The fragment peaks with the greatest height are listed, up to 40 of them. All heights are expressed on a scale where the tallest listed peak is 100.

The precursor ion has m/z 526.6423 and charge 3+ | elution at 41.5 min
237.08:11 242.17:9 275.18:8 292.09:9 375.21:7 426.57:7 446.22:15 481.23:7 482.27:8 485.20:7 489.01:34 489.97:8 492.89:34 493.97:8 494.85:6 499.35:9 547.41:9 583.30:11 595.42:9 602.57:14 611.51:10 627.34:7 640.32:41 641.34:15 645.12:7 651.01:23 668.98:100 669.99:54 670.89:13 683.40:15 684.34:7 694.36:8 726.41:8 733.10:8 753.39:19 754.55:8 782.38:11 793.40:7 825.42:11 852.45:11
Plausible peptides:
- LKDQAAVVIGHALSR (very high)
PTMs: none | Chemical formula: C69H120N22O20 | Error: +0.1 ppm | From protein: Leucine-rich repeat protein (TCDM_06378, V5BC30) | Location: 105-119 | Taxon: Trypanosoma cruzi | Observed mass: 1576.905 Da | Stretches of unproven order: L13-R15
Identified fragments: y3 at 375.21; y4 at 446.22; y5 at 583.30; y5^2 at 292.09; y6 at 640.32; y7 at 753.39; y8 at 852.45; y8^2 at 426.57; y11^2 at 547.41; y12^2 at 611.51; y13^2 at 668.98; y14^2 at 733.10; y14^3 at 489.01; b2 at 242.17; b4 at 485.20; b6 at 627.34; b7 at 726.41; b8 at 825.42; b12^2 or y12-H2O^2 at 602.57; y6 M+1 at 641.34; y7 M+1 at 754.55

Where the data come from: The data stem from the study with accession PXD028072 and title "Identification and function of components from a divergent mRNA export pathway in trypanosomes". The sample derives from Trypanosoma cruzi Dm28c. Sample details: strain: Dm28c; genotype: wild type. Protein digestion was performed with trypsin. Instrument | LTQ Orbitrap XL ETD. MS2 resolution: low (0.5 m/z tolerance).